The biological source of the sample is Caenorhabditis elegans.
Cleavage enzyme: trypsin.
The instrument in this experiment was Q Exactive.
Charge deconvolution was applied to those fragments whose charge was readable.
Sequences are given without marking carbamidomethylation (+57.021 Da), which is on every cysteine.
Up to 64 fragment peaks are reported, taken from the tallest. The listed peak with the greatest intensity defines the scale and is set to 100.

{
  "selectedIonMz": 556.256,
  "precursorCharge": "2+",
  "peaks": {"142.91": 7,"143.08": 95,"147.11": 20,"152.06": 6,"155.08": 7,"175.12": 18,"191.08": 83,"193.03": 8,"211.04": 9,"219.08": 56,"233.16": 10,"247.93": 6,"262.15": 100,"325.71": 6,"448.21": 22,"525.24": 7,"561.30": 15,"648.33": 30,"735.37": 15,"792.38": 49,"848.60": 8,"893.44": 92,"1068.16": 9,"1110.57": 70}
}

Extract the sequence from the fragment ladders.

For precursor m/z 556.256 and charge 2+: neutral mass 1110.497 Da.

y ladder from the C-terminus, baseline water + proton = 19.018:
y1 175.12: +156.10 = R
y2 262.15: +87.03 = S
y? 448.21: +186.06 = maybe W, or A + D, or E + G; order not shown
y? 561.30: +113.09 = L/I
y? 648.33: +87.03 = S
y? 735.37: +87.04 = S
y? 792.38: +57.01 = G
y? 893.44: +101.06 = T
Subtract the last y ion from the whole peptide (MH+): 218.06 = maybe A + M(+15.99), or M + S; order not shown

What the steps support is {218.06}TGSSL{186.06}SR; they leave the rest open. Mass does not tell L from I, so L stands for either.

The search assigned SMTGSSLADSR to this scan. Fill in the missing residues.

The gap of 218.06 is SM, calculated 218.073.
The gap of 186.06 is AD, calculated 186.064.
Total: 1110.498 Da calculated, 1110.497 Da from the precursor.

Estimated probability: 0.99
Annotated peaks: 175.12 = y1; 191.08 = a2; 219.08 = b2; 262.15 = y2; 448.21 = y4; 561.30 = y5; 648.33 = y6; 735.37 = y7; 792.38 = y8; 893.44 = y9